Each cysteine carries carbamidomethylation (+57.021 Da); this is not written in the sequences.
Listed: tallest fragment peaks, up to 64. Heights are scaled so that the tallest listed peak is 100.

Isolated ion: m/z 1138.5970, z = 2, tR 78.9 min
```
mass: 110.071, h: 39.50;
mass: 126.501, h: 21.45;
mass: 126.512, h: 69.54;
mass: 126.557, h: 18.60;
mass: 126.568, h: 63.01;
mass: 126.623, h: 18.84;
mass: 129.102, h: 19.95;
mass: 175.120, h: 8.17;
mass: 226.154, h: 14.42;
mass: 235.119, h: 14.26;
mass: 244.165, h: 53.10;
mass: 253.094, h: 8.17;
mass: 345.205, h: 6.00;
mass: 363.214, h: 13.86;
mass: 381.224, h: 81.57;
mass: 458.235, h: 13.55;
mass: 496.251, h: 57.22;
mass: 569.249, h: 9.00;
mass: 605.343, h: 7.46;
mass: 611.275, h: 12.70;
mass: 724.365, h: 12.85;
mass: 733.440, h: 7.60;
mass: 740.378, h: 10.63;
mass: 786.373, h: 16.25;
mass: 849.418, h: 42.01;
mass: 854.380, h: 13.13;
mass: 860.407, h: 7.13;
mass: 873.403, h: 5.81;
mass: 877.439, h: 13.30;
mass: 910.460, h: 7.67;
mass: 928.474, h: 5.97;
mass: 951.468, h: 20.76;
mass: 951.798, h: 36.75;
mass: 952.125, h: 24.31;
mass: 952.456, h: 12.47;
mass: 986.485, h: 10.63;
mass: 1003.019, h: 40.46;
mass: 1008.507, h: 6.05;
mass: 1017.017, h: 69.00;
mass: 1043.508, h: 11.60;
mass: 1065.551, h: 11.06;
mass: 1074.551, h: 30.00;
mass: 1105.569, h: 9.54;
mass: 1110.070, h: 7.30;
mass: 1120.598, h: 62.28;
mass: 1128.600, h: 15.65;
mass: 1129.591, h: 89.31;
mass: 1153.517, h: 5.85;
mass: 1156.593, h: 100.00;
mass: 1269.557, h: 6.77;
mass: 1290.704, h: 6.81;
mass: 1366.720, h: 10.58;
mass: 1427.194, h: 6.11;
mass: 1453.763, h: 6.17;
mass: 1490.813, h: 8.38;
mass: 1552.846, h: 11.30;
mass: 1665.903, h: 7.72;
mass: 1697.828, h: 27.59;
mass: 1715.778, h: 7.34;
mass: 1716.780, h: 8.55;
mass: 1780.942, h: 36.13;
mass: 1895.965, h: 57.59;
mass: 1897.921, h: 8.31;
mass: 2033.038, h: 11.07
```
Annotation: {"immonium H": 110.071, "y1-H2O": 129.102, "y2-H2O": 226.154, "internal-HP": 235.119, "y2": 244.165, "internal-DH": 253.094, "y3-H2O": 363.214, "y3": 381.224, "b4": 458.235, "y4": 496.251, "y5": 611.275, "y6": 724.365, "b7": 786.373, "b8": 873.403, "y8": 910.460, "b9": 986.485, "b19-NH3++": 1008.507, "b19++": 1017.017, "b10": 1043.508, "b20++": 1065.551, "y10": 1120.598, "a11": 1128.600, "precursor-H2O++": 1129.591, "b11": 1156.593, "y12": 1290.704, "b13": 1366.720, "b14": 1453.763, "y14": 1490.813, "b16": 1665.903, "b17": 1780.942, "b18": 1895.965, "b19": 2033.038}
Call: RTAEQAESLGIPLSVLDDHPK
Certainty: 0.99
Modified residues: none
Formula: C98H162N28O34
Explained intensity: 60%
Bond coverage: 14 of 20
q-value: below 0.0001
Protein match: ribose-5-phosphate isomerase (AXG93_855s1030, A0A176VWL8)
Position in protein: 130-150
Measured neutral mass: 2275.179 Da
Residues whose order the peaks leave open: R1-E4, Q5-E7, P12-L13

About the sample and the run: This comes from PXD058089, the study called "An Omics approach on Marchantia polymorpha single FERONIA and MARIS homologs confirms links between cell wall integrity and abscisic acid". The analysed material came from Marchantia polymorpha. Sample details: run type: fraction series; material: thallus with rhizoids; pooled conditions: Tak-1, Tak-2, Mpfer-1, Mpmri-1; extract: strong cation exchange fractionation; fraction: SCX fraction 8. Proteins were proteolysed with trypsin. MS/MS on Q Exactive Plus, fragmentation by HCD.